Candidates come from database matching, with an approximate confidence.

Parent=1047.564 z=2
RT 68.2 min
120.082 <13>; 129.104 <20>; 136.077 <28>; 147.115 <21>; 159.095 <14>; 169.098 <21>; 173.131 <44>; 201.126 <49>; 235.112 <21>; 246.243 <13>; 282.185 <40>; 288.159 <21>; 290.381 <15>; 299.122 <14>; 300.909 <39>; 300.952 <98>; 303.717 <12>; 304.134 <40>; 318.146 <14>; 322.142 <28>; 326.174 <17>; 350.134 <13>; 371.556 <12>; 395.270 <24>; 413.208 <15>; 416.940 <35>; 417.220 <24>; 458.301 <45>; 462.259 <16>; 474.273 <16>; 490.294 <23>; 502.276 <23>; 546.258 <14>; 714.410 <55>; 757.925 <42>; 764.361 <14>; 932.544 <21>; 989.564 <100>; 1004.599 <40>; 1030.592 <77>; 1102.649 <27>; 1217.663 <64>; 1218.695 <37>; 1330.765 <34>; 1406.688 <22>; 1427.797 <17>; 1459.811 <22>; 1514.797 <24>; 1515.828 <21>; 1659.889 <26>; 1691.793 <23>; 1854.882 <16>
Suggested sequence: YASIAEELDLGSEIITEIK 0.99
Monoisotopic mass: 2093.0780 Da
Backbone bonds with an ion: 10 of 18
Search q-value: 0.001
Protein match: Aspartokinase (RAK27_01810, A0AAW9JV98)
Organism: Carnobacterium maltaromaticum
Precursor neutral mass: 2093.113 Da
Peak annotations:
y1-H2O	129.10
imm Y	136.08
y1	147.12
b2	235.11
b3-H2O	304.13
b3	322.14
b4-H2O	417.22
y4	490.29
b7	764.36
y8	932.54
y9	989.56
y10	1102.65
y12	1330.77
y13	1459.81
y15	1659.89

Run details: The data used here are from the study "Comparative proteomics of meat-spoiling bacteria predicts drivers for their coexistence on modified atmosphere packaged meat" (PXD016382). The sample: material: bacterial cells; medium: meat simulation medium; time: exponential growth phase. Protein digestion was performed with trypsin. Instrument: Q Exactive HF-X, HCD.